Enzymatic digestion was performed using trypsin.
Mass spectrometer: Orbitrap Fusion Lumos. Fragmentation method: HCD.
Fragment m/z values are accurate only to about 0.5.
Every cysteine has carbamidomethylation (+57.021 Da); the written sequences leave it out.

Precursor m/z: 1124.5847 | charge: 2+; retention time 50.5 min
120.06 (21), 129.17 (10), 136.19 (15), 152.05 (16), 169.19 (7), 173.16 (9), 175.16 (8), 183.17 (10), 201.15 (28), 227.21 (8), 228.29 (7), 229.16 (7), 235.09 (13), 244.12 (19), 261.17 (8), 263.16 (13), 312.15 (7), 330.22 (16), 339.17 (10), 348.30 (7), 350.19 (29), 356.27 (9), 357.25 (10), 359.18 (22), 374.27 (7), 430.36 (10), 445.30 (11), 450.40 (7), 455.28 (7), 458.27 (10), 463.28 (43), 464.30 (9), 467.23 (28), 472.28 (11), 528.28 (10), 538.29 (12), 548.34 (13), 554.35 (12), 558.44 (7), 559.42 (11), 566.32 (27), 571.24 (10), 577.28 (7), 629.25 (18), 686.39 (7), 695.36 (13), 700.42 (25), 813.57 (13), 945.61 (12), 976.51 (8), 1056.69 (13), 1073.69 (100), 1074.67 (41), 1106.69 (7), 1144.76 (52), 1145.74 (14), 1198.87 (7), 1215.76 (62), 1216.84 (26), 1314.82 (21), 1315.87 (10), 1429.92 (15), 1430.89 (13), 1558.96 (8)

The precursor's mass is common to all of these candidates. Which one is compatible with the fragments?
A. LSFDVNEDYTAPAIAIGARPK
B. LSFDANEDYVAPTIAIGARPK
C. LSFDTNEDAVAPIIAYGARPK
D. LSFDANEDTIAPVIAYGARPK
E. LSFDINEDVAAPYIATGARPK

Final answer: E, LSFDINEDVAAPYIATGARPK.

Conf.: 0.99
Fragment assignments: 120.06 (imm. F), 129.17 (y1-18), 136.19 (imm. Y), 173.16 (a2), 183.17 (b2-18), 201.15 (b2), 227.21 (y2-17), 244.12 (y2), 330.22 (b3-18), 348.30 (b3), 445.30 (b4-18), 463.28 (b4), 464.30 (b4 13C), 528.28 (y5 or y10-18^2+), 548.34 (a5), 558.44 (b5-18), 700.42 (y7), 813.57 (y8), 976.51 (y9), 1056.69 (y10-17), 1073.69 (y10), 1074.67 (y10 13C), 1144.76 (y11), 1145.74 (y11 13C), 1215.76 (y12), 1216.84 (y12 13C), 1314.82 (y13), 1315.87 (y13 13C), 1429.92 (y14), 1430.89 (y14 13C), 1558.96 (y15)